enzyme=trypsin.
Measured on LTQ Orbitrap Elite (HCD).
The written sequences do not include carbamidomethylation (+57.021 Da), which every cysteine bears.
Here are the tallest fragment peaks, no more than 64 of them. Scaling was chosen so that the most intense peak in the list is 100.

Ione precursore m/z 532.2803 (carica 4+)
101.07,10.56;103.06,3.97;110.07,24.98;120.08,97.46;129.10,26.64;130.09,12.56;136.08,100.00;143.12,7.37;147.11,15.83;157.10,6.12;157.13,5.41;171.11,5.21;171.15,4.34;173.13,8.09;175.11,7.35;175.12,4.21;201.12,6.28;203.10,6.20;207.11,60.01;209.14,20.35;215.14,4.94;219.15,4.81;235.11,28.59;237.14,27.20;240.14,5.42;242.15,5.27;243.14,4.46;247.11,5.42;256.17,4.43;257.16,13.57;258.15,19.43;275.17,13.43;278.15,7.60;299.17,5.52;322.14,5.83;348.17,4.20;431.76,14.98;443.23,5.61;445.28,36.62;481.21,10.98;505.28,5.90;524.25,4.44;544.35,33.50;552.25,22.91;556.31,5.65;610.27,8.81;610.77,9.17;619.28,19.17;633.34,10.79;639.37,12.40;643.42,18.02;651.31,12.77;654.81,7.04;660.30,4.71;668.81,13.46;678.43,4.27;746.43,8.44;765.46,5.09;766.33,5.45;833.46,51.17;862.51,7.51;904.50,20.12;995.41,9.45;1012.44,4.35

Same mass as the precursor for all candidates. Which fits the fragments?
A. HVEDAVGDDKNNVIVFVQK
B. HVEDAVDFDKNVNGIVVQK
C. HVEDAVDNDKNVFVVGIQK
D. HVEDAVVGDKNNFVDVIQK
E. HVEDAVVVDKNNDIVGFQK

C. Matches among the b and y ions: 6 for A, 8 for B, 12 for C, 6 for D and 7 for E.

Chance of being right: 99%
Assignments: Q immonium at 101.07, H immonium at 110.07, F immonium at 120.08, y1-H2O at 129.10, y1-NH3 at 130.09, int(AV-CO) at 143.12, y1 at 147.11, int(VG) at 157.10, int(AV) at 171.11, a2 at 209.14, b2 at 237.14, int(IQ) at 242.15, int(VVG) at 256.17, y2-H2O at 257.16, y2-NH3 at 258.15, y2 at 275.17, int(GIQ) at 299.17, b3-H2O at 348.17, y4 at 445.28, b4 at 481.21, a5 at 524.25, y5 at 544.35, b5 at 552.25, b11-H2O++ at 610.27, b11-H2O++ isotope at 610.77, b11++ at 619.28, y6 at 643.42, b6 at 651.31, b12-NH3++ at 660.30, b12++ at 668.81, b9 at 995.41